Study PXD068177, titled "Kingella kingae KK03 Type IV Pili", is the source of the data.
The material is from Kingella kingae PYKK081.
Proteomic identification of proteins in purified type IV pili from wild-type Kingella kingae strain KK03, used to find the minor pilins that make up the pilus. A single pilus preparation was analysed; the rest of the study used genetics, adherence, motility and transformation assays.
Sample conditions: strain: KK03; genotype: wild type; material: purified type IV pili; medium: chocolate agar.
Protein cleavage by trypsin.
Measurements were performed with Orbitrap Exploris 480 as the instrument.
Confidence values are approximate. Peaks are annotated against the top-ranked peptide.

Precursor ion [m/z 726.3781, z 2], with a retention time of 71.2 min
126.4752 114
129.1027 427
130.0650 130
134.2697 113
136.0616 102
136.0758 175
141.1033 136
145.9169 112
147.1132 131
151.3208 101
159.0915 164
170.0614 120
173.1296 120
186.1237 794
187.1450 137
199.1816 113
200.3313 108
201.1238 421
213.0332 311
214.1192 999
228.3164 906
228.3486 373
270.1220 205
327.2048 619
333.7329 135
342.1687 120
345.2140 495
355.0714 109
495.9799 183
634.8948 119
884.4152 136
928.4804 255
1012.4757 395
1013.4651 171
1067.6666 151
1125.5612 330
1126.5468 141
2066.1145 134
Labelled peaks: 186.1237 a(2), 214.1192 b(2), 270.1220 y(2), 327.2048 b(3), 884.4152 y(8), 1012.4757 y(10), 1125.5612 y(11)
Call: NVILGADEGTLVHN
Reliability: 0.90
Backbone bonds with an ion: 5 of 13; Organism: Kingella kingae; Observed mass: 1450.742 Da; Residues the ladder does not order: N1-V2, G5-A6, D7-V12, H13-N14